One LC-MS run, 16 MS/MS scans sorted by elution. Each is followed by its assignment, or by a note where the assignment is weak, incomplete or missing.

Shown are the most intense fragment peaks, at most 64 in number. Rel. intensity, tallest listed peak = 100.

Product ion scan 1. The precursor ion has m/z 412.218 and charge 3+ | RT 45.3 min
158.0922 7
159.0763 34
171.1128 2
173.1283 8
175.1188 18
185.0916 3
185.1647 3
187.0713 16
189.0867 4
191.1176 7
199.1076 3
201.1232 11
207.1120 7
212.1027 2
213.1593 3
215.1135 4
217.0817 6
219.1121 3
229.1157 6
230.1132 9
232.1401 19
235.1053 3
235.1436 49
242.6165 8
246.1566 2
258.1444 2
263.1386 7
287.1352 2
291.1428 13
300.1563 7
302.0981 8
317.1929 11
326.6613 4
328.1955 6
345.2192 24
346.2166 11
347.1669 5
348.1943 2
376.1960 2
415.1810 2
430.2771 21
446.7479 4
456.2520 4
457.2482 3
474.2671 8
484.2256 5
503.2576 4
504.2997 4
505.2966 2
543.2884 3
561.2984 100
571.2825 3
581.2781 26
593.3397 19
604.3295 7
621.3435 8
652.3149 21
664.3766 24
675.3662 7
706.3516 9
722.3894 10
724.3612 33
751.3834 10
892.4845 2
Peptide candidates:
  RVFTPEQAER as its M+2 isotope | outside chance
  EAMLVASGEIGR as its M+2 isotope | outside chance
More than one peptide fits the precursor and some of the fragments.
Identified fragments for the first candidate:
y1-NH3: 158.0922
y1: 175.1188
y2-NH3: 287.1352
y4: 503.2576
b4: 504.2997

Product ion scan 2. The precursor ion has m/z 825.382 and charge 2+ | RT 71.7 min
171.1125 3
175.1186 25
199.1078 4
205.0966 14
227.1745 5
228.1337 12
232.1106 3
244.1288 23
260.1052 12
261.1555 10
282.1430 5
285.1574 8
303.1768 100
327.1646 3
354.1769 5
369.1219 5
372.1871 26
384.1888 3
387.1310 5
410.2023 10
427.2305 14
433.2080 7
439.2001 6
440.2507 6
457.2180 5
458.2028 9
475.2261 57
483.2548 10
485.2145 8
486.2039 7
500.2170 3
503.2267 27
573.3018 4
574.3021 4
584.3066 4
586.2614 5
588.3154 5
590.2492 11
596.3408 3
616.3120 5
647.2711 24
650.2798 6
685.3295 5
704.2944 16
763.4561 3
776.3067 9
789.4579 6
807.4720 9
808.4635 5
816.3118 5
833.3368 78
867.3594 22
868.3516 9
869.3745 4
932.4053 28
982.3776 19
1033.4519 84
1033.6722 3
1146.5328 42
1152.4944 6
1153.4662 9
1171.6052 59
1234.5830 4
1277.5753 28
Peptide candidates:
  SGVQMITVGEGDGDQR as its M+1 isotope | secure
Intensity explained: 66%
Protein: Pseudouridine synthase (rluC, Q5LW27)
Taxon: Ruegeria pomeroyi
Identified fragments:
y1: 175.1186
internal VQ: 228.1337
internal QM-CO: 232.1106
b3: 244.1288
internal QM: 260.1052
internal GVQ: 285.1574
y2: 303.1768
b4-H2O: 354.1769
b4: 372.1871
y4-H2O: 457.2180
y4-NH3: 458.2028
y4: 475.2261
b5-H2O: 485.2145
b5-NH3: 486.2039
b5: 503.2267
a6: 588.3154
y5: 590.2492
b6: 616.3120
y6: 647.2711
y8-NH3: 816.3118
y8: 833.3368
y9: 932.4053
y10: 1033.4519
y11: 1146.5328
y12: 1277.5753

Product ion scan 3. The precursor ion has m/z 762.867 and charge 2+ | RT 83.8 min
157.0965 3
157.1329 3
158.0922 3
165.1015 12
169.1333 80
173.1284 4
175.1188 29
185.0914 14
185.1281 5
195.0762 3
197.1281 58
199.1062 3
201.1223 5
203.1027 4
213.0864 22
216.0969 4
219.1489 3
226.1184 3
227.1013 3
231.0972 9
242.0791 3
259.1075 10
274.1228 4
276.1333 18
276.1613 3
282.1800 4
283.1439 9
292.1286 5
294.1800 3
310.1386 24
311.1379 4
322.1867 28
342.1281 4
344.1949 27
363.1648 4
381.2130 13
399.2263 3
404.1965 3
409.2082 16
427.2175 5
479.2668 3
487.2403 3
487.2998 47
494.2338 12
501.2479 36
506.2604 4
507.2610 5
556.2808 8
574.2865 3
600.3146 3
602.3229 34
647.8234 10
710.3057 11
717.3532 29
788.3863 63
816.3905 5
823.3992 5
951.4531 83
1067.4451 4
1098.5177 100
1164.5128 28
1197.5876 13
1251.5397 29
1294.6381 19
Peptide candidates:
  ETPVFYADDGAAIR | secure
Intensity explained: 71%
Protein: Twin-arginine translocation pathway signal sequence domain protein, putative (SPO1152, Q5LUA3)
Taxon: Ruegeria pomeroyi
Identified fragments:
internal AI-CO: 157.1329
y1-NH3: 158.0922
internal PV-CO: 169.1333
y1: 175.1188
internal AI: 185.1281
internal PV: 197.1281
internal TP: 199.1062
a2: 203.1027
b2-H2O: 213.0864
b2: 231.0972
internal FY-CO: 283.1439
b3-H2O: 310.1386
internal FY: 311.1379
internal PVF: 344.1949
a4: 399.2263
b4-H2O: 409.2082
b4: 427.2175
y5: 487.2998
internal PVFY: 507.2610
b5-H2O: 556.2808
b5: 574.2865
y6: 602.3229
y12(2+): 647.8234
y7: 717.3532
y8: 788.3863
y9: 951.4531
y10: 1098.5177
y11: 1197.5876
y12: 1294.6381

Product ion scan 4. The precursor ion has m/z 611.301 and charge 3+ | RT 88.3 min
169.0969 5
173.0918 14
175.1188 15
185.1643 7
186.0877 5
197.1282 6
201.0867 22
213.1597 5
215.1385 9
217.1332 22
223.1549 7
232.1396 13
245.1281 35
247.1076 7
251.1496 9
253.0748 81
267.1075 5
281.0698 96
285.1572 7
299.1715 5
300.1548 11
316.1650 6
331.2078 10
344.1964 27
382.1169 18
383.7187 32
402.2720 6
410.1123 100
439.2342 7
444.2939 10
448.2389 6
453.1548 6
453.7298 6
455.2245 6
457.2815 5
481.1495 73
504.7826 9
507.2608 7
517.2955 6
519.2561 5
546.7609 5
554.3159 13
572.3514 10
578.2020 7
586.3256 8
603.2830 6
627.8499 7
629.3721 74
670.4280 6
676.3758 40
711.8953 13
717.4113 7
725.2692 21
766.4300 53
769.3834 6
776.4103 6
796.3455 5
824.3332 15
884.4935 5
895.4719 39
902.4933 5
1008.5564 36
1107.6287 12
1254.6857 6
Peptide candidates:
  C(pyrocam)HEAPFVLEHGQIVGR | favoured
Identified fragments:
internal AP: 169.0969
internal EA-CO: 173.0918
y1: 175.1188
internal VL-CO: 185.1643
internal GQ: 186.0877
internal EA: 201.0867
internal VL: 213.1597
internal PF-CO: 217.1332
y2: 232.1396
internal PF: 245.1281
a2: 253.0748
internal HE: 267.1075
b2: 281.0698
internal GQI: 299.1715
internal APF: 316.1650
y3: 331.2078
internal PFV: 344.1964
a3: 382.1169
y7(2+): 383.7187
b3: 410.1123
y8-H2O(2+): 439.2342
y4: 444.2939
y8(2+): 448.2389
a4: 453.1548
internal PFVL: 457.2815
b4: 481.1495
y9(2+): 504.7826
y10(2+): 554.3159
y5: 572.3514
b5: 578.2020
internal PFVLE: 586.3256
y11(2+): 627.8499
y6: 629.3721
y12(2+): 676.3758
y13(2+): 711.8953
b6: 725.2692
y7: 766.4300
y14(2+): 776.4103
a7: 796.3455
b7: 824.3332
y8: 895.4719
y9: 1008.5564
y10: 1107.6287
y11: 1254.6857

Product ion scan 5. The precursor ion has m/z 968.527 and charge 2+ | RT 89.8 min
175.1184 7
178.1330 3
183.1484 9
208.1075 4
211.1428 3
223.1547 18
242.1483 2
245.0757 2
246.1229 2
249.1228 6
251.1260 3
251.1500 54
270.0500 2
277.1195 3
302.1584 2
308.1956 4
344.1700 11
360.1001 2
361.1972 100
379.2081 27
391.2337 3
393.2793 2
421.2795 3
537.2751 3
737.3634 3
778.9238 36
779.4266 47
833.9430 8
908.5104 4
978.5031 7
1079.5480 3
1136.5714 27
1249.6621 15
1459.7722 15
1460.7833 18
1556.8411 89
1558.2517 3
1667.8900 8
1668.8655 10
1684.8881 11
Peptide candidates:
  HLQPPIIGTGAIAEQAYR as its M+1 isotope | secure
Intensity explained: 89%
Protein: Mechanosensitive ion channel family protein (SPO1871, Q5LS97)
Taxon: Ruegeria pomeroyi
Identified fragments:
y1: 175.1184
internal PI-CO: 183.1484
internal PI: 211.1428
a2: 223.1547
internal LQ: 242.1483
b2: 251.1500
internal PPI: 308.1956
b3-H2O: 361.1972
b3: 379.2081
internal PPII: 421.2795
y4: 537.2751
y6: 737.3634
y15(2+): 778.9238
y15(2+) isotope: 779.4266
y16-H2O(2+): 833.9430
y9: 978.5031
y10: 1079.5480
y11: 1136.5714
y12: 1249.6621
y14: 1459.7722
y14 isotope: 1460.7833
y15: 1556.8411
y16-NH3: 1667.8900
y16: 1684.8881

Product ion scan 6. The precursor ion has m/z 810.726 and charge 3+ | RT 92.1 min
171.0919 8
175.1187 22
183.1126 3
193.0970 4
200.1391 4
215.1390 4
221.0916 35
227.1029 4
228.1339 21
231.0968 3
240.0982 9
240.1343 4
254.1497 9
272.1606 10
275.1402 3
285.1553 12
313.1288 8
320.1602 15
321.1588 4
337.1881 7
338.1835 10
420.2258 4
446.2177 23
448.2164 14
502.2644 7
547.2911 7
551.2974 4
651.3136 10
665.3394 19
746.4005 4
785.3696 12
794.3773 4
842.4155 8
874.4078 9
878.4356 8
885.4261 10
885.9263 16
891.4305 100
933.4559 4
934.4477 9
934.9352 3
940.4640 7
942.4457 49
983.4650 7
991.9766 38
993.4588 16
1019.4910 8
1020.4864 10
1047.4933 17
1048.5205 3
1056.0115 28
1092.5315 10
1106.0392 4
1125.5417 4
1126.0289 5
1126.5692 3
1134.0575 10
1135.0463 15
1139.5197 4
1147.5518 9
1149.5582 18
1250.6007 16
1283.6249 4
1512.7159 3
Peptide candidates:
  YGVQVNSLGLTEQQPENNVYR, carrying a sodium ion in place of a proton (+21.982 Da) at an undetermined site | probable
Protein: Methylmalonyl-CoA mutase (SPO0368, Q5LXF8)
Taxon: Ruegeria pomeroyi
Identified fragments:
y1: 175.1187
a2: 193.0970
internal VQ-CO: 200.1391
internal LT: 215.1390
b2: 221.0916
internal PE: 227.1029
internal VQ: 228.1339
internal GLT-H2O: 254.1497
internal GLT: 272.1606
internal GVQ: 285.1553
b3: 320.1602
y2-NH3: 321.1588
y2: 338.1835
y3-NH3: 420.2258
y7(2+): 446.2177
b4: 448.2164
b5: 547.2911
y4: 551.2974
y5: 665.3394
y13(2+): 785.3696
y6: 794.3773
y7-NH3: 874.4078
y15(2+): 885.4261
y15(2+) isotope: 885.9263
y7: 891.4305
y16-H2O(2+): 933.4559
y16(2+): 942.4457
y17-NH3(2+): 983.4650
y17(2+): 991.9766
y8: 1019.4910
y8 isotope: 1020.4864
y18-NH3(2+): 1047.4933
y18(2+): 1056.0115
y20-NH3(2+): 1125.5417
y20(2+): 1134.0575
y9: 1147.5518
b12: 1283.6249
y12: 1512.7159

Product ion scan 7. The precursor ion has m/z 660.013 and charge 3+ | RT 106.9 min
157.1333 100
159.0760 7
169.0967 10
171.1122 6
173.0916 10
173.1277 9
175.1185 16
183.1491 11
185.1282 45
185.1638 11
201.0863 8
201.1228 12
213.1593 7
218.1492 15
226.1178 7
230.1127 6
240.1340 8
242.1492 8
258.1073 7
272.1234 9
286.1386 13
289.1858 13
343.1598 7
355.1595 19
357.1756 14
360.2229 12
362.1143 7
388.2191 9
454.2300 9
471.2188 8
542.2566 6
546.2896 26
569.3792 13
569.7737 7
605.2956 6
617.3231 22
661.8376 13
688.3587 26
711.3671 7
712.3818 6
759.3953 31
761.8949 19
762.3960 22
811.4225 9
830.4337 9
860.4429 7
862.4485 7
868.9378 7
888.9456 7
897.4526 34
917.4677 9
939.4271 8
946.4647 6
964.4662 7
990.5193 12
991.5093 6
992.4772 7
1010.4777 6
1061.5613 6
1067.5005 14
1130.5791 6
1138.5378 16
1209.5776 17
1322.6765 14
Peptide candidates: no reliable match

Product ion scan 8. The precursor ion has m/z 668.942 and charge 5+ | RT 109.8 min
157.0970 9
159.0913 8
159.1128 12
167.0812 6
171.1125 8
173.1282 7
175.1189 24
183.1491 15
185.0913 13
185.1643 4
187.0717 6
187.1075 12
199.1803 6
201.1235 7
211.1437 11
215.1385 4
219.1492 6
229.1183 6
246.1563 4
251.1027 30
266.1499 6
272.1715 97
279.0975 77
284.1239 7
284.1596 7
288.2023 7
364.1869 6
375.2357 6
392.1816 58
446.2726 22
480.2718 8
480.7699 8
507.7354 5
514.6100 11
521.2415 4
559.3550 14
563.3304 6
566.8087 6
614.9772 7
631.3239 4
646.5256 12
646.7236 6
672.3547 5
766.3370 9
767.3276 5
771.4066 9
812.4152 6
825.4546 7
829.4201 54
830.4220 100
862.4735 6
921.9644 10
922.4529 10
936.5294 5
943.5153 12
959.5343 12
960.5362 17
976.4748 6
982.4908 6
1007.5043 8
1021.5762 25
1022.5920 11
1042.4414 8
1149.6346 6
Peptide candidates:
  IPSVFVMTHDSIGLGEDGPTHQPVEHLAISR as its M+1 isotope | probable
Intensity explained: 19%
Protein: Transketolase (tkt, Q5LSA3)
Taxon: Ruegeria pomeroyi
Identified fragments:
y1: 175.1189
a2: 183.1491
b2: 211.1437
y3: 375.2357
y4: 446.2726
y14(3+): 514.6100
y5: 559.3550
y10-NH3(2+): 566.8087
y17(3+): 614.9772
y14(2+): 771.4066
y7: 825.4546
y17(2+): 921.9644
y9: 1021.5762
y10: 1149.6346

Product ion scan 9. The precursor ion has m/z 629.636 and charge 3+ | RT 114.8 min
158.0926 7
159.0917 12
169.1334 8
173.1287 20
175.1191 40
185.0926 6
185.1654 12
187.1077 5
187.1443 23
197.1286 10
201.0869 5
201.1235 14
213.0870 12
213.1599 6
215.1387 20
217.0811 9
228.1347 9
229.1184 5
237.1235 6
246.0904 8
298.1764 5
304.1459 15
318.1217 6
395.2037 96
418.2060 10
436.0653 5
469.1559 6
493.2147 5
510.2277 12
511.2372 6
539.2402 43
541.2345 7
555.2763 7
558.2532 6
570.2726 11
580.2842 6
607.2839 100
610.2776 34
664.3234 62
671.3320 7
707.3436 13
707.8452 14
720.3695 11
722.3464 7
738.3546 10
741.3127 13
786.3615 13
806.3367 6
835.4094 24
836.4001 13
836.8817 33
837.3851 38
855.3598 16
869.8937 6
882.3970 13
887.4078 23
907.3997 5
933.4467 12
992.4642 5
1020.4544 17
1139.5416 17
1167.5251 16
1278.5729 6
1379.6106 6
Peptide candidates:
  ITTEDPLNNFIPDYGR with a sodium ion in place of a proton (+21.982 Da); the site is not settled | probable
Protein: Pyruvate carboxylase (pyc, Q5LU87)
Taxon: Ruegeria pomeroyi
Identified fragments:
y1-NH3: 158.0926
y1: 175.1191
internal PD-CO: 185.0926
a2: 187.1443
b2-H2O: 197.1286
internal PD: 213.0870
b2: 215.1387
internal LN: 228.1347
b3-H2O: 298.1764
y5(2+): 304.1459
y3: 395.2037
internal TTED(na): 469.1559
y4: 510.2277
y5: 607.2839
y6: 720.3695
y13(2+): 786.3615
y14(2+): 836.8817
y14(2+) isotope: 837.3851
y15(2+): 887.4078
a9: 992.4642
b9: 1020.4544
a10: 1139.5416
b10: 1167.5251

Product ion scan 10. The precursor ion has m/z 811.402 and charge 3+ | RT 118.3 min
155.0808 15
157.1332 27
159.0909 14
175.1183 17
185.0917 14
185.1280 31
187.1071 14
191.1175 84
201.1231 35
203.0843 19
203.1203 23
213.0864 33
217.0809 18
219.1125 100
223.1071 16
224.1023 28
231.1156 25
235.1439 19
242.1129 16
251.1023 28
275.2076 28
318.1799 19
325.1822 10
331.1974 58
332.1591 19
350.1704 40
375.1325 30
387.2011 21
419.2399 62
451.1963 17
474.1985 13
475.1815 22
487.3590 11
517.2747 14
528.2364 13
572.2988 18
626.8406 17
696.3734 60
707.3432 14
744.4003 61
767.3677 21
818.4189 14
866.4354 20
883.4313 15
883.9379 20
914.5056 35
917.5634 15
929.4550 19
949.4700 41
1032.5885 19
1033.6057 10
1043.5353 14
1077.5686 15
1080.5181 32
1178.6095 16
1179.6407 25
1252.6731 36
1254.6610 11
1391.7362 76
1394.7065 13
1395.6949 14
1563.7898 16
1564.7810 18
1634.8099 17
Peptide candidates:
  AAQLAHDIEMPGSLMVYSWPSK as its M+1 isotope | probable
Intensity explained: 13%
Protein: Lipoprotein, putative (SPO3883, Q5LLN9)
Taxon: Ruegeria pomeroyi
Identified fragments:
Imm-W: 159.0909
y3: 331.1974
y4: 517.2747
b7: 707.3432
y6: 767.3677
y7: 866.4354
b9: 949.4700
b10: 1080.5181

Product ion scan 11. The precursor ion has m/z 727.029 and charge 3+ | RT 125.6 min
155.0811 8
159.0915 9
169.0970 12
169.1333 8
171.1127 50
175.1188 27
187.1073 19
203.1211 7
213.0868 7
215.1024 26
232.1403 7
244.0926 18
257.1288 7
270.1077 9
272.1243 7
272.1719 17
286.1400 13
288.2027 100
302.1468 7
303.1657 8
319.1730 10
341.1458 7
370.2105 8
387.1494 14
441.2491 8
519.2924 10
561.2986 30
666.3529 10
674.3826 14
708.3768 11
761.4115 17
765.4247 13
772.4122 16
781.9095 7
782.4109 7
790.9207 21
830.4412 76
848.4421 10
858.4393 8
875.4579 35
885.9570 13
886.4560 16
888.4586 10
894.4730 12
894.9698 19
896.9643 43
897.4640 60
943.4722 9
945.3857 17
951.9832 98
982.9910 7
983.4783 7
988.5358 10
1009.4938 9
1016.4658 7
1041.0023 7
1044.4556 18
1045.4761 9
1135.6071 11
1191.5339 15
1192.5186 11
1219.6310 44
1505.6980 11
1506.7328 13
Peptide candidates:
  VDGDPDGAPVVFINSLGTDLR with a sodium ion in place of a proton (+21.982 Da); the site is not settled | probable
Protein: 3-oxoadipate enol-lactone hydrolase (catD, Q5LKE7)
Taxon: Ruegeria pomeroyi
Identified fragments:
y1: 175.1188
a2: 187.1073
b2: 215.1024
internal GDP: 270.1077
b3: 272.1243
y2: 288.2027
b4: 387.1494
y5: 561.2986
y6: 674.3826
y7: 761.4115
y16(2+): 848.4421
y8-NH3: 858.4393
y8: 875.4579
y17-NH3(2+): 888.4586
y17(2+): 896.9643
y17(2+) isotope: 897.4640
b10: 945.3857
y19(2+): 982.9910
y9: 988.5358
a11: 1016.4658
b11: 1044.4556
y10: 1135.6071
b12: 1191.5339
b15: 1505.6980

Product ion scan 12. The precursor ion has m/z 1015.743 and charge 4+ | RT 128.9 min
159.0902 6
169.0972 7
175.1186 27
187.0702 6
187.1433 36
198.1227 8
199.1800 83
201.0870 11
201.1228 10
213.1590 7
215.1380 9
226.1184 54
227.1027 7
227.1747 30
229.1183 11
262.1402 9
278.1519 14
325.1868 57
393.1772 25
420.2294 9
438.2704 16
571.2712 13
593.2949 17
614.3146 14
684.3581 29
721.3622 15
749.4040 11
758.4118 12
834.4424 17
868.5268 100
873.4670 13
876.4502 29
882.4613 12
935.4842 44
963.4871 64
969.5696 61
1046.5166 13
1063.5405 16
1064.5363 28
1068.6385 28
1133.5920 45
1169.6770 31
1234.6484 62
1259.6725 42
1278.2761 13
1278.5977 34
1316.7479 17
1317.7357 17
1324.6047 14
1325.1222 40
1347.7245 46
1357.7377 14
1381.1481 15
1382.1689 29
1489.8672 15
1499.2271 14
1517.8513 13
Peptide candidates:
  LLSGPEVHLADSSNQFDENGHLTGELYAQTLQSLMDK as its M+2 isotope | probable
Intensity explained: 23%
Protein: NADPH-dependent FMN reductase domain protein (SPO3573, Q5LMJ0)
Taxon: Ruegeria pomeroyi
Identified fragments:
a2: 199.1800
b2: 227.1747
y2: 262.1402
y3: 393.1772
y5: 593.2949
y6: 721.3622
y7: 834.4424
y8: 935.4842
y9-NH3: 1046.5166
y9: 1063.5405
y9 isotope: 1064.5363
b25(2+): 1324.6047
b26(2+): 1381.1481

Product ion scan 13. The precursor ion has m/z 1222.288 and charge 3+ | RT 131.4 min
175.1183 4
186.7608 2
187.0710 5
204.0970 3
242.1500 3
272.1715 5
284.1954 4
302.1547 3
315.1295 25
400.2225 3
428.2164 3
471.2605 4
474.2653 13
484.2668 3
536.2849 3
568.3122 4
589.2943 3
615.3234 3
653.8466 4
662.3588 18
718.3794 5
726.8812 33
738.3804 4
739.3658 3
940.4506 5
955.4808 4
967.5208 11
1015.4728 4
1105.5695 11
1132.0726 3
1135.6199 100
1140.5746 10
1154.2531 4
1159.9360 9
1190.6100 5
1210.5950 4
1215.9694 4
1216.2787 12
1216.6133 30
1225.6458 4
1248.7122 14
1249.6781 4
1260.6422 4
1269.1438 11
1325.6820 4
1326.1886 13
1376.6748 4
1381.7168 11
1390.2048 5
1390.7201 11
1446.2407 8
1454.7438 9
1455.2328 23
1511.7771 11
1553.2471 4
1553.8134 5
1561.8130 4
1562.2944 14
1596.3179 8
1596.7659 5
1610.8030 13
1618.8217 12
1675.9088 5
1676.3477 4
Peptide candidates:
  ADQINTLEELSAVAGLESLAADEPREPVRDELGR as its M+1 isotope | favoured
  ADQINTLEELSAVAGLETVAADEPREPVRDELGR as its M+1 isotope | outside chance
More than one peptide fits the precursor and some of the fragments.
Identified fragments for the first candidate:
y1: 175.1183
b2: 187.0710
internal QI: 242.1500
b3: 315.1295
b4: 428.2164
y8(2+): 471.2605
y4: 474.2653
y5: 589.2943
y11-NH3(2+): 653.8466
y11(2+): 662.3588
y12-NH3(2+): 718.3794
y12(2+): 726.8812
b7-H2O: 738.3804
b7-NH3: 739.3658
y17(2+): 955.4808
y21-NH3(2+): 1132.0726
y21(2+): 1140.5746
y32(3+): 1159.9360
prec-H2O(3+): 1215.9694
prec-NH3(3+): 1216.2787
y23-H2O(2+): 1216.6133
y23(2+): 1225.6458
y24-NH3(2+): 1260.6422
y24(2+): 1269.1438
y25(2+): 1325.6820
y25(2+) isotope: 1326.1886
y26-NH3(2+): 1381.7168
y26(2+): 1390.2048
y27-NH3(2+): 1446.2407
y27(2+): 1454.7438
y29(2+): 1561.8130
y30(2+): 1618.8217

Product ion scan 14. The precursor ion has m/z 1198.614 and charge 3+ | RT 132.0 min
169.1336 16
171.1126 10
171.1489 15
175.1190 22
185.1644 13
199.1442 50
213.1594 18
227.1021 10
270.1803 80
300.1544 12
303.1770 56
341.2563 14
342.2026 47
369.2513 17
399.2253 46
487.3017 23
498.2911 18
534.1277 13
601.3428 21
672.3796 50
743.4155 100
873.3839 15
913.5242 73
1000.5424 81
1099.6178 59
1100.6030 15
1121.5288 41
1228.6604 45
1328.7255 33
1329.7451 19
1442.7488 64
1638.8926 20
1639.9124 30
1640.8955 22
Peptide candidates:
  VVAVEPETSC(cam)ALNAALTNGGPVDVEVSGIAANALGAR as its M+1 isotope | favoured
  VVAVEPETSC(cam)ALNAALTN(deam)GGPVDVEVSGIAANALGAR | outside chance
A deamidated peptide is hard to tell from a heavier isotope of the unmodified one.
Protein: Pyridoxal-phosphate dependent enzyme family protein (SPO3341, Q5LN71)
Taxon: Ruegeria pomeroyi
Identified fragments for the first candidate:
internal VA: 171.1126
a2: 171.1489
y1: 175.1190
b2: 199.1442
internal EP: 227.1021
b3: 270.1803
internal AVE: 300.1544
y3: 303.1770
a4: 341.2563
b4: 369.2513
internal VAVE: 399.2253
y5: 487.3017
b5: 498.2911
y6: 601.3428
y7: 672.3796
y8: 743.4155
y10: 913.5242
y11: 1000.5424
y12: 1099.6178
y13: 1228.6604
y15: 1442.7488
y17: 1638.8926

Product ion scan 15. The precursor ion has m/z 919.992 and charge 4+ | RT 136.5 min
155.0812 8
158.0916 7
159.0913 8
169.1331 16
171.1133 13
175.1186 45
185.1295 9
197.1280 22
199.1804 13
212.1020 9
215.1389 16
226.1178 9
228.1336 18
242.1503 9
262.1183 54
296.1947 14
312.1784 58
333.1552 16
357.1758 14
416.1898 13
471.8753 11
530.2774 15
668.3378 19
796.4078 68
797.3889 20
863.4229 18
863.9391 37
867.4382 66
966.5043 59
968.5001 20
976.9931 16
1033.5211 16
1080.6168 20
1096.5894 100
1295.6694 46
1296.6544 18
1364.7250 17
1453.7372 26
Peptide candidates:
  FNATLGDLAQGKPVVVLINGGSASASEIVAGALQDHR as its M+1 isotope | probable
Intensity explained: 72%
Protein: Carboxyl-terminal protease family protein (SPO3812, Q5LLV9)
Taxon: Ruegeria pomeroyi
Identified fragments:
y1-NH3: 158.0916
internal PV-CO: 169.1331
internal LG: 171.1133
y1: 175.1186
internal LA: 185.1295
internal PV: 197.1280
internal TL: 215.1389
internal IN: 228.1336
internal LQ: 242.1503
b2: 262.1183
internal PVV: 296.1947
y2: 312.1784
b3: 333.1552
internal LQD: 357.1758
b4-H2O: 416.1898
y5: 668.3378
y7: 796.4078
y16-H2O(2+): 797.3889
y18(2+): 863.4229
y8: 867.4382
y9: 966.5043
y20(2+): 976.9931
y21(2+): 1033.5211
y12: 1295.6694
b13-NH3: 1296.6544
y14: 1453.7372

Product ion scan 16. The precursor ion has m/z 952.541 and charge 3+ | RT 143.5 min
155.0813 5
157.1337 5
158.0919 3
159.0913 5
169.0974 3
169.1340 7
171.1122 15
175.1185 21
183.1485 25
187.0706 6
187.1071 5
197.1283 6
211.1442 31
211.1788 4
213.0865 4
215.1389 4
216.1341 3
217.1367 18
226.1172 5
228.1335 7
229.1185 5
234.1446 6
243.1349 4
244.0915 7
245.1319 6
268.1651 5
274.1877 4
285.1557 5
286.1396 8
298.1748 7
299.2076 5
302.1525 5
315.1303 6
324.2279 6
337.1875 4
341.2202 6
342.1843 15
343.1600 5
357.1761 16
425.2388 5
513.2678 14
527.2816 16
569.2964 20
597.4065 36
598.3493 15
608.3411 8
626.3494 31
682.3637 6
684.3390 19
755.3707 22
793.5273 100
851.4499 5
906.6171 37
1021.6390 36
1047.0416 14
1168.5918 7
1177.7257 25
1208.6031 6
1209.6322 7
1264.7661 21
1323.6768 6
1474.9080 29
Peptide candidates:
  AVGEVGIPIMVQDAPLSGVDLPVPLLVR as its M+1 isotope | secure
Intensity explained: 75%
Protein: Dihydrodipicolinate synthase family protein (SPOA0244, Q5LKY5)
Taxon: Ruegeria pomeroyi
Identified fragments:
y1-NH3: 158.0919
internal AP: 169.0974
internal PV-CO: 169.1340
b2: 171.1122
y1: 175.1185
internal IP-CO: 183.1485
internal GE: 187.0706
internal PV: 197.1283
internal IP: 211.1442
internal IM-CO: 217.1367
b3: 228.1335
internal EV: 229.1185
internal QD: 244.0915
internal IM: 245.1319
internal GIP: 268.1651
y2: 274.1877
internal VGE: 286.1396
internal PLS: 298.1748
y5(2+): 299.2076
internal QDA: 315.1303
internal IPI: 324.2279
internal PIM: 342.1843
internal VQD: 343.1600
b4: 357.1761
internal VDLP: 425.2388
b6: 513.2678
y5: 597.4065
b7-H2O: 608.3411
b7: 626.3494
internal PIMVQD: 684.3390
y7: 793.5273
y8: 906.6171
y9: 1021.6390
y11: 1177.7257
y12: 1264.7661
y14: 1474.9080

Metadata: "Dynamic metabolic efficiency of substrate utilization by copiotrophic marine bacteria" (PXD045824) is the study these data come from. Organisms in this study: Alteromonas macleodii and Ruegeria pomeroyi DSS-3. Two copiotrophic marine bacteria, Ruegeria pomeroyi DSS-3 and Alteromonas macleodii MIT1002, were grown in batch culture on glucose, acetate, or both at equal carbon equivalents. Growth, uptake, respiration and gene and protein expression were followed through the growth cycle to understand determinants of bacterial growth and carbon use efficiency. Proteomes of biological triplicates were measured by label-free LC-MS/MS. Experimental condition: strain: DSS-3; material: cells; medium: acetate. Digestion protease: trypsin. Tandem mass spectra were obtained on Orbitrap Fusion.